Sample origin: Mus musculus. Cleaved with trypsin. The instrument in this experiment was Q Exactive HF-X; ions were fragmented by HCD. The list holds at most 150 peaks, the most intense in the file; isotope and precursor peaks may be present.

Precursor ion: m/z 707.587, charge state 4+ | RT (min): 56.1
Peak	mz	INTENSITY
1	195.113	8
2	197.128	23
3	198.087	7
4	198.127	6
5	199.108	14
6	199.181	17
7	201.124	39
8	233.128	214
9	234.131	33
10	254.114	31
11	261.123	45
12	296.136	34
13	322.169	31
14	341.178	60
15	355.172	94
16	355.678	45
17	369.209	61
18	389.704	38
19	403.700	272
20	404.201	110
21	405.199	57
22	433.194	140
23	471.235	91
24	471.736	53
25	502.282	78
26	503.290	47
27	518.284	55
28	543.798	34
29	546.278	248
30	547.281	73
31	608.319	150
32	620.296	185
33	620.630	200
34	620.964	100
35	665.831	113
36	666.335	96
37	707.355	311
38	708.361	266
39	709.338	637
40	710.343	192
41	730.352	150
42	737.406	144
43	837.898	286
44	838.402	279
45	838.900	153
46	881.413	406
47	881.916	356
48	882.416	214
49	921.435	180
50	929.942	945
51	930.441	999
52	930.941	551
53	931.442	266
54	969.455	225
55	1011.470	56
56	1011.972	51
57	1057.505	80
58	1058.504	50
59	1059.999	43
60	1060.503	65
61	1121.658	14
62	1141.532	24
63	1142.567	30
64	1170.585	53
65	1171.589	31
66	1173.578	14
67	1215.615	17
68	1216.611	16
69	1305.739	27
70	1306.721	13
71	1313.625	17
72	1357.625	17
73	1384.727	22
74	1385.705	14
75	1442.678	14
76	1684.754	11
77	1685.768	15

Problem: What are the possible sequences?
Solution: ASHHIYPYPSSQEDEEWLRPVMR (99%)

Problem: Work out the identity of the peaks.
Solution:
- 502.28: y4
- 543.80: y8 2+
- 608.32: y9 2+
- 665.83: y10 2+
- 730.35: y11 2+
- 837.90: y13 2+
- 881.41: y14 2+
- 929.94: y15 2+
- 620.30: y15 3+
- 1011.47: y16 2+
- 1060.00: y17 2+
- 1141.53: y18 2+
- 296.14: b3
- 433.19: b4
- 546.28: b5
- 709.34: b6
- 355.17: b6 2+
- 403.70: b7 2+
- 969.46: b8
- 1313.63: y10-NH3
- 1442.68: y11-NH3
- 921.44: y15-NH3 2+
- 405.20: a4
- 518.28: a5
- 197.13: PV internal
- 233.13: YP-CO internal
- 261.12: YP internal
- 234.13: YP-CO internal isotope
- 355.68: b6 2+ isotope
- 404.20: b7 2+ isotope
- 547.28: b5 isotope
- 620.63: y15 3+ isotope
- 620.96: y15 3+ 2nd isotope
- 666.34: y10 2+ isotope
- 710.34: b6 isotope
- 838.40: y13 2+ isotope
- 838.90: y13 2+ 2nd isotope
- 881.92: y14 2+ isotope
- 882.42: y14 2+ 2nd isotope
- 930.44: y15 2+ isotope
- 930.94: y15 2+ 2nd isotope
- 931.44: y15 2+ 3rd isotope
- 1011.97: y16 2+ isotope
- 1060.50: y17 2+ isotope
Probably mixed in: RDQPAFTPSGILTPHALGSR, charge 3, m/z 707.71; its peaks: y5 503.29, y7 737.41, b10 1057.51, b11 1170.59, b13 1384.73